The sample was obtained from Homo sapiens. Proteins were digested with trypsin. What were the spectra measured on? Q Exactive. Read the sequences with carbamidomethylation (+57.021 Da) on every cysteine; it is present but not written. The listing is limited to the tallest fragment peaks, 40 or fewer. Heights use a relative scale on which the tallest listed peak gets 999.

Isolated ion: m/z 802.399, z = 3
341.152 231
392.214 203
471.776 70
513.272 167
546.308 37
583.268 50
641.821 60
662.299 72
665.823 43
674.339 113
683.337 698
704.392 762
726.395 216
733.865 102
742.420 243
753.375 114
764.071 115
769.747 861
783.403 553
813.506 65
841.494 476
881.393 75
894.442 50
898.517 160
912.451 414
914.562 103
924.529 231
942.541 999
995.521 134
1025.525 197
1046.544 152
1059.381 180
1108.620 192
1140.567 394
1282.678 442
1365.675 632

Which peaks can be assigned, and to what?
881.393 is y8+ | 753.375 is y20+++ | 546.308 is b4+ | 742.420 is b6+ | 841.494 is b7+ | 942.541 is b8+ | 471.776 is b8++ | 1282.678 is b11+ | 1046.544 is b19++ | 726.395 is y7-H3PO4+ | 783.403 is y8-H3PO4+ | 392.214 is y8-H3PO4++ | 912.451 is y9-H3PO4+ | 1025.525 is y10-H3PO4+ | 513.272 is y10-H3PO4++ | 1140.567 is y11-H3PO4+ | 1365.675 is y13-H3PO4+ | 683.337 is y13-H3PO4++ | 733.865 is y14-H3PO4++ | 924.529 is b8-H2O+ | 769.747 is p-H3PO4+++

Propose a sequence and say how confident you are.
FLREPVVTPQDLEGPGRAES[+79.9663]K (99%)